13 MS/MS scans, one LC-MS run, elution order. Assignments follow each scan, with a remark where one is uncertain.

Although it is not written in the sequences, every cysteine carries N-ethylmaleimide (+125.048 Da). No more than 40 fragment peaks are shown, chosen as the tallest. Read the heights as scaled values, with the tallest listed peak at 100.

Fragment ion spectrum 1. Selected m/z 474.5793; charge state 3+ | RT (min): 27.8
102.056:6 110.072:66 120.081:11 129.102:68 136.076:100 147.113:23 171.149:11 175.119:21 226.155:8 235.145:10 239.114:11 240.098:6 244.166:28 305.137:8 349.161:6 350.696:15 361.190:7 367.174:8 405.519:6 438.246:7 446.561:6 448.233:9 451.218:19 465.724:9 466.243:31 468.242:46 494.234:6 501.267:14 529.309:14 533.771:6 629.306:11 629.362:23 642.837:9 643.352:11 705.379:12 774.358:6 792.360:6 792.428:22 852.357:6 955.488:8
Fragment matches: no ion series assigned
Best hit: no reliable match

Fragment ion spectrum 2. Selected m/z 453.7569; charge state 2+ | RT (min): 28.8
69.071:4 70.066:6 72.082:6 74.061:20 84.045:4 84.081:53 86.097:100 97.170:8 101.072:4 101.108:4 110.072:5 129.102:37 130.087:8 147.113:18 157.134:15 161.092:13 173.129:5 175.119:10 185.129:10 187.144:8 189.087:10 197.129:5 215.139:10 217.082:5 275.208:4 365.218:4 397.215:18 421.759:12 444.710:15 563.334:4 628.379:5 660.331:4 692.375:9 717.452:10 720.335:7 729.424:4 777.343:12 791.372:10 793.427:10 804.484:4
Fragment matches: 175.12 y1 | 563.33 y4 | 692.38 y5 | 793.43 y6 | 397.22 y6++ | 215.14 b2 | 628.38 y5-CH4SO | 729.42 y6-CH4SO | 365.22 y6-CH4SO++ | 197.13 b2-H2O | 187.14 a2 | 421.76 precursor-CH4SO++ | 74.06 imm T | 84.05 imm E-H2O | 84.08 imm K-NH3 | 86.10 imm L/I | 101.11 imm K
Best hit: ITEM(+15.99)LKR (65%)

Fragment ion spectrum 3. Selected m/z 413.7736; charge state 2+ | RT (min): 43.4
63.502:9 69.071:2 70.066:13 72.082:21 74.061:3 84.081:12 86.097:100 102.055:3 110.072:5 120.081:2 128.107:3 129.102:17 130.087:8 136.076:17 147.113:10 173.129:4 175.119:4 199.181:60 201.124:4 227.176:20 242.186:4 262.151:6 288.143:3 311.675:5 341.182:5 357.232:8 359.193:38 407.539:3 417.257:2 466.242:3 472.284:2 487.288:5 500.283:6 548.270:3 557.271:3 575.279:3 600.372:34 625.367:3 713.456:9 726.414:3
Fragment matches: 147.11 y1 | 359.19 y3 | 487.29 y4 | 600.37 y5 | 713.46 y6 | 357.23 y6++ | 227.18 b2 | 129.10 y1-H2O | 130.09 y1-NH3 | 341.18 y3-H2O | 199.18 a2 | 242.19 int. LK | 70.07 imm P | 84.08 imm K-NH3 | 86.10 imm L/I
Best hit: IILKPDK (90%)
Elemental formula: C39H71N9O10
Matched intensity: 74%
Taxon: Drosophila melanogaster

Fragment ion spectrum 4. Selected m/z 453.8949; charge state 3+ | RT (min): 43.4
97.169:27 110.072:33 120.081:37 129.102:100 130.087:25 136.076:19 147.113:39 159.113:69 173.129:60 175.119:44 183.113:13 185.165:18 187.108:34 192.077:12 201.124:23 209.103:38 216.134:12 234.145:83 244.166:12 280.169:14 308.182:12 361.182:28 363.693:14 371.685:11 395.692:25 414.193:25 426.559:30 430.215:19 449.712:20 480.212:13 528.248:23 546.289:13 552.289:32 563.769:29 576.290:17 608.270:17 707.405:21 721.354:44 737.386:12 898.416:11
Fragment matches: 147.11 y1 | 234.15 y2 | 737.39 y7 | 576.29 y10++ | 430.22 y11+++ | 209.10 b2 | 414.19 b7++ | 898.42 b8 | 449.71 b8++ | 563.77 b10++ | 129.10 y1-H2O | 130.09 y1-NH3 | 216.13 y2-H2O | 110.07 imm H | 120.08 imm F
Best hit: AHEREFGAIDSK (90%)
Elemental formula: C58H90N18O20
Matched intensity: 44%
Taxon: Drosophila melanogaster

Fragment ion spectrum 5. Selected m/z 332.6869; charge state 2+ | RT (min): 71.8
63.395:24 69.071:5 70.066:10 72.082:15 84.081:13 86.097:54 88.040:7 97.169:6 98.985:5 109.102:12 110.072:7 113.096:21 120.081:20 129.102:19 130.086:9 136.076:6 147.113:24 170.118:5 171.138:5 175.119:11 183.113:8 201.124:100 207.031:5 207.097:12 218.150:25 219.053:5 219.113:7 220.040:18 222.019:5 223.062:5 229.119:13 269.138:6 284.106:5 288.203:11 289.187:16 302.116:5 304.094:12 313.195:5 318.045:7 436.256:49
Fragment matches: no ion series assigned
Best hit: no confident match

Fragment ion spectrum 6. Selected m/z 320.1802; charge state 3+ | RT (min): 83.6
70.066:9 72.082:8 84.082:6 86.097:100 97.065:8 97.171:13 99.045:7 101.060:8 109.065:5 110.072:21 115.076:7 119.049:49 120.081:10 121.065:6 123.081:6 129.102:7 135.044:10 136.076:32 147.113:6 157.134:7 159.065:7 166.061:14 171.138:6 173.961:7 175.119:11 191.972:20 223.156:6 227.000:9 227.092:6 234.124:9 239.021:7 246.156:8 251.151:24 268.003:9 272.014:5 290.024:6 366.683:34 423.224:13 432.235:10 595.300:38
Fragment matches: 175.12 y1 | 246.16 y2 | 432.24 y3 | 595.30 y4 | 366.68 y5++ | 423.22 y6++ | 223.16 int. LH-CO | 251.15 int. LH | 86.10 imm L/I | 110.07 imm H | 136.08 imm Y
Best hit: LLHYWAR (99%)
Elemental formula: C47H67N13O9
Matched intensity: 52%
Taxon: Drosophila melanogaster

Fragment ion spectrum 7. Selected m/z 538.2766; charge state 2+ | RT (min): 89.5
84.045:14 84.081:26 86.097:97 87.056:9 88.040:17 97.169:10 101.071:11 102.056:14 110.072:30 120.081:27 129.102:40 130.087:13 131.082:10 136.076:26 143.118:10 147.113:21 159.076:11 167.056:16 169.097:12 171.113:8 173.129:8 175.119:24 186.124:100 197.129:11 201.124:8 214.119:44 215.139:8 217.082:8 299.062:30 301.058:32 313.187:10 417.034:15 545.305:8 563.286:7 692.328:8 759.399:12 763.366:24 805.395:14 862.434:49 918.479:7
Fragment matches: no ion series assigned
Best hit: not identified

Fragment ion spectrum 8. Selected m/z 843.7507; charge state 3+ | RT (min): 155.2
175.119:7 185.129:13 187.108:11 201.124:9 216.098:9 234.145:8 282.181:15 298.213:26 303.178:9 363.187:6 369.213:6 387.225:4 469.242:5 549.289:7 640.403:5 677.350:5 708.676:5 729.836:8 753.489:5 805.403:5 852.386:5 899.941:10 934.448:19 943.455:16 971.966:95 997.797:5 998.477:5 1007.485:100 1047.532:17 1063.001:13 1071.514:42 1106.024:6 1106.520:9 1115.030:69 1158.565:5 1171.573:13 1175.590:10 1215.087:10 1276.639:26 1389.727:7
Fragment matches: no ion series assigned
Best hit: unidentified
Several fragments fit a peptide of similar m/z: ALLLTQIEQQSVESK/2 at m/z 843.97, with 185.13 b2 | 234.15 y2 | 298.21 b3 | 363.19 y3 | 549.29 y5 | 640.40 b6 | 677.35 y6 | 753.49 b7 | 805.40 y7 | 934.45 y8 | 1047.53 y9 | 1175.59 y10 | 1276.64 y11 | 1389.73 y12

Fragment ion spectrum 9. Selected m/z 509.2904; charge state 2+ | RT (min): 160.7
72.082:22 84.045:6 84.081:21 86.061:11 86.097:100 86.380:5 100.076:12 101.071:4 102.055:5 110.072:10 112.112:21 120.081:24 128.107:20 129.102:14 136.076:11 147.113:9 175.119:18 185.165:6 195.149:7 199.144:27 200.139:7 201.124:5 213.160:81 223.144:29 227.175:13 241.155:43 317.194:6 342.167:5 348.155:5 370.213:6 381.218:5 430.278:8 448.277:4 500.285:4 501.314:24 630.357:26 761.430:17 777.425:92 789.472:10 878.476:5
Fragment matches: no ion series assigned
Best hit: unknown

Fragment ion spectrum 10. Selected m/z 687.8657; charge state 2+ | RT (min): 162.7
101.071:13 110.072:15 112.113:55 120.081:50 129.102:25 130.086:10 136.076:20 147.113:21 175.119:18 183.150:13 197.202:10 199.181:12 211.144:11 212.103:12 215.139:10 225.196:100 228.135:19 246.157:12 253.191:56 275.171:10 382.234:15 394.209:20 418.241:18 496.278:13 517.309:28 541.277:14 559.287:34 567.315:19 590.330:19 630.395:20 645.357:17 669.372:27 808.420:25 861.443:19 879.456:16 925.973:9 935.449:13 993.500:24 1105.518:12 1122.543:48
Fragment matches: no ion series assigned
Best hit: unidentified

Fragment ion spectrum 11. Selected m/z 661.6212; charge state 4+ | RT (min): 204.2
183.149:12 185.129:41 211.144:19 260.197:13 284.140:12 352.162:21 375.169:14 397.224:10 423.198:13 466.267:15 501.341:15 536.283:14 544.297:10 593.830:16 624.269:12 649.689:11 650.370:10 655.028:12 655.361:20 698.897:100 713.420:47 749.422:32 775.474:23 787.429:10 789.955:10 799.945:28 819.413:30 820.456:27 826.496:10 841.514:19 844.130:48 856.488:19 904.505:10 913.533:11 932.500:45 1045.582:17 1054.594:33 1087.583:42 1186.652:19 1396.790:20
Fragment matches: no ion series assigned
Best hit: unidentified

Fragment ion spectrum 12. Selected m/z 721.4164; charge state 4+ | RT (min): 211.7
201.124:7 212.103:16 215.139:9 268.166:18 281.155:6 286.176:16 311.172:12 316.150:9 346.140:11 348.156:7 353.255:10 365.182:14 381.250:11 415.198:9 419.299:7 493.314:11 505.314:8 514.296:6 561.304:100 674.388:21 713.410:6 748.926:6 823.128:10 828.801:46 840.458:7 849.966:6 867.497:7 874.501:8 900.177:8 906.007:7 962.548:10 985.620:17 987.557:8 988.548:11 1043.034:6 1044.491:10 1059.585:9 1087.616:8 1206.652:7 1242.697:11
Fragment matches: no ion series assigned
Best hit: no reliable match

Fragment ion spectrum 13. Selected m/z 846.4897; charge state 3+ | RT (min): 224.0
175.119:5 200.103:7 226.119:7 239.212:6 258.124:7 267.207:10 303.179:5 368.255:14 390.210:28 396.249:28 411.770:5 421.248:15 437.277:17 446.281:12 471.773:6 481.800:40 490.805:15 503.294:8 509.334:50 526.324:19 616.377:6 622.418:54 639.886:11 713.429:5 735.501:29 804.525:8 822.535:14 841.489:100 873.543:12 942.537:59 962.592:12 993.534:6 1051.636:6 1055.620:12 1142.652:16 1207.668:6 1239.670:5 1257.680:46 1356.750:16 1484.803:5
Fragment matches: no ion series assigned
Best hit: not identified

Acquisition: The biological source of the sample is Drosophila melanogaster. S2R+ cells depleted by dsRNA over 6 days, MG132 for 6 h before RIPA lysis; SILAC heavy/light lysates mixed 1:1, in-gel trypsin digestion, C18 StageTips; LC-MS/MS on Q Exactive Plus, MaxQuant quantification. Conditions of this sample: strain: S2R+; material: cells; genotype: control knockdown (lacZ dsRNA). Protease for the digest: trypsin. Run on Q Exactive Plus, fragmented with HCD.